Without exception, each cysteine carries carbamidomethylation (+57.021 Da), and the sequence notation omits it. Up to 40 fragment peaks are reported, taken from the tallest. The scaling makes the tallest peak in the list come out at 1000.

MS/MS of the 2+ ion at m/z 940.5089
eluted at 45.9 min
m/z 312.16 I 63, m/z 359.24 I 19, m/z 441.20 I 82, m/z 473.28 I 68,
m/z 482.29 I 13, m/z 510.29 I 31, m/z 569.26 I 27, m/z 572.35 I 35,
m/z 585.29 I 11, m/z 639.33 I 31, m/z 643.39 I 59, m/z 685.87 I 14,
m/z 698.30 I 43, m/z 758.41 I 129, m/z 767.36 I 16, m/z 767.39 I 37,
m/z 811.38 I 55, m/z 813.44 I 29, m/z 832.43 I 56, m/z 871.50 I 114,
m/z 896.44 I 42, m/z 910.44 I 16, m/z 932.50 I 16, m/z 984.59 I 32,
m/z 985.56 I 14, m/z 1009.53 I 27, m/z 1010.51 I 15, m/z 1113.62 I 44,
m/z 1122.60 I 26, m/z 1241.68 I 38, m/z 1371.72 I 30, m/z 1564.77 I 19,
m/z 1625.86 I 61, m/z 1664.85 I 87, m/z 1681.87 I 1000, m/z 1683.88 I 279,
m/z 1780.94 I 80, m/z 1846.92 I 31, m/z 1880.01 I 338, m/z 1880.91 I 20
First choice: VVPDVEQEIIDAVNALR
Confidence: near certain
Elemental formula: C82H138N22O28
Share of listed intensity explained: 81%
Bonds covered: 12 of 16
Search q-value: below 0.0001
Organism: Caulobacter vibrioides
Measured neutral mass: 1879.003 Da
Peak identities: 312.16 (internal-VPD); 359.24 (y3); 441.20 (internal-PDVE); 473.28 (y4); 482.29 (a5); 510.29 (b5); 569.26 (internal-PDVEQ); 572.35 (y5); 639.33 (b6); 643.39 (y6); 685.87 (y12++); 698.30 (internal-PDVEQE); 758.41 (y7); 767.39 (b7); 832.43 (y15-H2O++); 871.50 (y8); 896.44 (b8); 984.59 (y9); 1009.53 (b9); 1113.62 (y10); 1122.60 (b10); 1241.68 (y11); 1664.85 (y15-NH3); 1681.87 (y15); 1780.94 (y16); 1880.01 (prec)

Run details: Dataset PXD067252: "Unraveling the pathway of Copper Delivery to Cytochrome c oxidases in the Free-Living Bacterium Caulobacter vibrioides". The specimen is from Caulobacter vibrioides NA1000. The sample: strain: NA1000; material: whole cells. The digesting enzyme was trypsin. The mass spectrometer used for acquisition was timsTOF Pro.